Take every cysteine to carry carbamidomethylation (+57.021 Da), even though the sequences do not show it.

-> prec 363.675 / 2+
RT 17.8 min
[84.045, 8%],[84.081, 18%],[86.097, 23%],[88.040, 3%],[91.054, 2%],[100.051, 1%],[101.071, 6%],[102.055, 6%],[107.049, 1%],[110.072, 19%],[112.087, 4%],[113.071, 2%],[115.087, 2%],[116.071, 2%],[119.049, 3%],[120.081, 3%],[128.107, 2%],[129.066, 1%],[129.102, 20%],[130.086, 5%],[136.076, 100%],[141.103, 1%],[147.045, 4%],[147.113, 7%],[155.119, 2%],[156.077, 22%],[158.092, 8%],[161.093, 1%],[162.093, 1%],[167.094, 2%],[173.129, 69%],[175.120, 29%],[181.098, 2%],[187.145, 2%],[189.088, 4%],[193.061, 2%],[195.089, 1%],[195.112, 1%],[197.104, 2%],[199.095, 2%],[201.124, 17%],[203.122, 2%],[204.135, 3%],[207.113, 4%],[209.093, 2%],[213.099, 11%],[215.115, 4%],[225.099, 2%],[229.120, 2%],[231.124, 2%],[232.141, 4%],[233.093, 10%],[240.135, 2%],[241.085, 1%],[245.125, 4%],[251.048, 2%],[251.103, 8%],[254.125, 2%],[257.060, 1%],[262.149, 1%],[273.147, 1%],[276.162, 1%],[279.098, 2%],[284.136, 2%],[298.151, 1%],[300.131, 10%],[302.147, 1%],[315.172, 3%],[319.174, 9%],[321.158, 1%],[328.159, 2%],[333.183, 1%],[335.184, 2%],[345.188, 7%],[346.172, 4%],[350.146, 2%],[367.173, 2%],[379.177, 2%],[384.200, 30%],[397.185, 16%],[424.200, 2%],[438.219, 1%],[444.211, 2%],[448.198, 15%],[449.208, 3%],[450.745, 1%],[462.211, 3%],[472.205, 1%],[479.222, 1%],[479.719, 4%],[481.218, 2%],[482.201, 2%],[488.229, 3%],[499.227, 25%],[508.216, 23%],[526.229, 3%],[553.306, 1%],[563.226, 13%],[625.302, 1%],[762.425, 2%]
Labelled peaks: 84.045: imm(E-H2O), 102.055: imm(E), 110.072: imm(H), 156.077: y1, 173.129: a2, 195.089: y2-H2O, 199.095: y4 2+, 201.124: b2, 213.099: y2, 300.131: y3, 379.177: y4-H2O, 397.185: y4, 508.216: y5-H2O, 526.229: y5, 625.302: y6
Potential peptides:
1) TVEPSGH [near certain]
Mods: none
Elemental formula: C30H47N9O12
Explained intensity: 31%
Bond coverage: 6 of 6
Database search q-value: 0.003
Precursor neutral mass: 725.335 Da
Specificity: one end was not made by the enzyme

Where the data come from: Sample species: Bombyx mori. Recorded for this sample: material: whole animal; time: pupa, day 3 post-pupation; stage: pupa. Digestion protease: trypsin. The instrument was Orbitrap Exploris 480, and the fragmentation method was HCD.